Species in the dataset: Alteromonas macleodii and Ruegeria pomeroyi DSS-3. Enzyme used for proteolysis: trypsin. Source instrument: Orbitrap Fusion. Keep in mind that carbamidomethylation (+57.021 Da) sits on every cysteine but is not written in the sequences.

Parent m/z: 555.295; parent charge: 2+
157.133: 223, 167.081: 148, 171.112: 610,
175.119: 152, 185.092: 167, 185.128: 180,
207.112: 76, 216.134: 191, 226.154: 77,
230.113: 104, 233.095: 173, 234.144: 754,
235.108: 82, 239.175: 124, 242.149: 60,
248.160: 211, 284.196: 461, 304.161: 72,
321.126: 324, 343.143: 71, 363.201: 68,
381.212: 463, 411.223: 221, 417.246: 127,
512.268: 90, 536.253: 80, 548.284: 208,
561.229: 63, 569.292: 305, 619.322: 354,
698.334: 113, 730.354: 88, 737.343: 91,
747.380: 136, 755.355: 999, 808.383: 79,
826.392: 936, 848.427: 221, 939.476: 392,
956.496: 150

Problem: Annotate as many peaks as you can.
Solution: y2 at 248.160, y3 at 411.223, y4 at 512.268, y5 at 569.292, y6 at 698.334, y7 at 755.355, y8 at 826.392, y9 at 939.476, b2 at 171.112, b3 at 284.196, y7-H2O at 737.343, y8-H2O at 808.383, internal LA-CO at 157.133, internal LA at 185.128, internal LAG at 242.149

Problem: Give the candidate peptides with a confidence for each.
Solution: GILAGEGTYTK - almost certain

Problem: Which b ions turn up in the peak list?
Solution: b2 and b3.